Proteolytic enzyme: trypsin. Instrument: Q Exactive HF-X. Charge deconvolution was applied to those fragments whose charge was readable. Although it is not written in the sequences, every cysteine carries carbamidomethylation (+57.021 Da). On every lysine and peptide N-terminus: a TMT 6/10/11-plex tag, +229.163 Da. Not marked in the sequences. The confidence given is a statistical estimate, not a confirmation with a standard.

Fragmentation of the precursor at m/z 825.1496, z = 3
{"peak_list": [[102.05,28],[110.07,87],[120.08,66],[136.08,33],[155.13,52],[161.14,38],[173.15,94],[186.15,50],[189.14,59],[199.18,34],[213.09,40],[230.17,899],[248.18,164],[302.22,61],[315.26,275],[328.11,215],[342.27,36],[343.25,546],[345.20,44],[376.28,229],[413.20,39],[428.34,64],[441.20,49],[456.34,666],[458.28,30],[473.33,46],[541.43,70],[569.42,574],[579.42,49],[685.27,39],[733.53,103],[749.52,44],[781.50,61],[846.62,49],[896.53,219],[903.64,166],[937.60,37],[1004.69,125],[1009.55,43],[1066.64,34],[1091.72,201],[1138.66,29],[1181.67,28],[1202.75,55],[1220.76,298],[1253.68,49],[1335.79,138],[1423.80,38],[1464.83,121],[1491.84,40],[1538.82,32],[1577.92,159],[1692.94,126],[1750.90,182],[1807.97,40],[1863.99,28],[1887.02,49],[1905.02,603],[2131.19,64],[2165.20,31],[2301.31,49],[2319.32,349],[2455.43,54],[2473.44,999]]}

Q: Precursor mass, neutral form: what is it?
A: Applying (m/z − 1.00728) × 3 yields 2472.427 Da.

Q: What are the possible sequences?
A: ILLPDDIEDESTGLKK (99%)

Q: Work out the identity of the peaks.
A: imm. E (102.05), int. PD (213.09), whole tag (230.17), a1 (315.26), int. PDD (328.11), b1 (343.25), y1 (376.28), a2 (428.34), int. LPDD (441.20), b2 (456.34), a3 (541.43), b3 (569.42), int. PDDIED (685.27), y2 (733.53), b5 (781.50), y3 (846.62), b6 (896.53), y4 (903.64), y5 (1004.69), y14^2+ (1009.55), y6 (1091.72), b8 (1138.66), y7-18 (1202.75), y7 (1220.76), b9 (1253.68), y8 (1335.79), y9 (1464.83), y10 (1577.92), y11 (1692.94), y12 (1807.97), y13-18 (1887.02), y13 (1905.02), y15 (2131.19), precursor (2473.44)

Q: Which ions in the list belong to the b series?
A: b1, b2, b3, b5, b6, b8 and b9.

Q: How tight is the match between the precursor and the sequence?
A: The error is -1.0 ppm relative to the theoretical m/z of 825.1505.

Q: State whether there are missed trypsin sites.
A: No cut occurred after K15, so the count is 1.